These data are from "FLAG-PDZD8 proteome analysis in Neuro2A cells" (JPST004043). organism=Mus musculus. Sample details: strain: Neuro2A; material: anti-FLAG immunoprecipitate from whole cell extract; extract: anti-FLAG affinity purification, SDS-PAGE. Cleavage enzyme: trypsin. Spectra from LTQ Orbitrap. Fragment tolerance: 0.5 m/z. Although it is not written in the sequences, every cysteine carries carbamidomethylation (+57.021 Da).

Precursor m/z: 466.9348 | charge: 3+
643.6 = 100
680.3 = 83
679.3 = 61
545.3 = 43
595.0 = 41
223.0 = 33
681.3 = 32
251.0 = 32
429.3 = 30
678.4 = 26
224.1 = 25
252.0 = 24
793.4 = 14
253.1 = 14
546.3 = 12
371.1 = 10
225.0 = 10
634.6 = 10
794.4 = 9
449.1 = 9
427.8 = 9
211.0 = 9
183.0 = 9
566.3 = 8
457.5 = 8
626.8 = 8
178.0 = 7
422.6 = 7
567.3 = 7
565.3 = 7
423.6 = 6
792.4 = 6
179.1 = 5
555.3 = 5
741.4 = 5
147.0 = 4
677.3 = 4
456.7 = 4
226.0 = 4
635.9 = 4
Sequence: LPSKEGNKPSTLK
Probability correct: 0.98
Calculated mass: 1397.7878 Da
Explained intensity: 36%
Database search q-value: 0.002
Source protein: PDZ domain-containing protein 8 (Pdzd8, B9EJ80)
Protein positions: 550-562
Observed mass: 1397.783 Da
Fragment ions: 147.0 is y1, 183.0 is a2, 211.0 is b2, 427.8 is b8^2, 429.3 is y12^3, 545.3 is y5, 546.3 is y5+i, 555.3 is b5, 595.0 is y11^2, 626.8 is b12^2, 643.6 is y12^2